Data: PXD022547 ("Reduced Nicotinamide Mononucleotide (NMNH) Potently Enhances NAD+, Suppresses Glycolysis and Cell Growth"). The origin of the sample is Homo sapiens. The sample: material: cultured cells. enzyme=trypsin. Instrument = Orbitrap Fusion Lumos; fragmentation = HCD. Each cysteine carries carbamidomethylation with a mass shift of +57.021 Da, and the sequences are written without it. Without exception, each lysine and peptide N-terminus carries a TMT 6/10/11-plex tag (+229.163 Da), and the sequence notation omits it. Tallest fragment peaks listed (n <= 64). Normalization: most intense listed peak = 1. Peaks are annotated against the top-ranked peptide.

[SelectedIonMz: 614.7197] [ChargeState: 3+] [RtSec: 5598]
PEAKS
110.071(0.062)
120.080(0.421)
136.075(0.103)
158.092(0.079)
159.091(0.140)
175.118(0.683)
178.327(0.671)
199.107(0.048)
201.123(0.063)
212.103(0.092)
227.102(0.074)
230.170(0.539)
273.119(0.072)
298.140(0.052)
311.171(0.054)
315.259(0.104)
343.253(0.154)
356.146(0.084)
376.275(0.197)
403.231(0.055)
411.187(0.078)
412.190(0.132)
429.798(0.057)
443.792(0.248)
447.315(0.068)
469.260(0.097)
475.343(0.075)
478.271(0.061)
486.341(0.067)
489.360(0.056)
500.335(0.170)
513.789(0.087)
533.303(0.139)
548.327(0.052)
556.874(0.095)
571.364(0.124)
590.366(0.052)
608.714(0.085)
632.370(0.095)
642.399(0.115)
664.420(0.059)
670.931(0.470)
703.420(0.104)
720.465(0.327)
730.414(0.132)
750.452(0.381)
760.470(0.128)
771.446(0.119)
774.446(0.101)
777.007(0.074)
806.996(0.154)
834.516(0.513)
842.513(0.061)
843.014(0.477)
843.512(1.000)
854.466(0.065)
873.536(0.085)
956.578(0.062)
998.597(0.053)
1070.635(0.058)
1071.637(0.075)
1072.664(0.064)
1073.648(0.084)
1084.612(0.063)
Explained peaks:
mz,ion
175.12,y1
403.23,y3
730.41,y6
956.58,y8
750.45,y11^2
343.25,b1
443.79,b4^2
500.34,b5^2
556.87,b6^2
670.93,b8^2
720.47,b9^2
777.01,b10^2
834.52,b11^2
158.09,y1-NH3
273.12,y2-NH3
315.26,a1
608.71,prec-H2O^3
230.17,tag ion
Proposed peptides: {"IGKEIIDLVLDR": "99%"}
Chemical formula: C78[13C]8H150N18[15N]2O23
Precursor error: -1.0 ppm
Backbone bonds with an ion: 8 of 11
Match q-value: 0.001
Measured neutral mass: 1841.137 Da
Peptide ends: one end was not made by the enzyme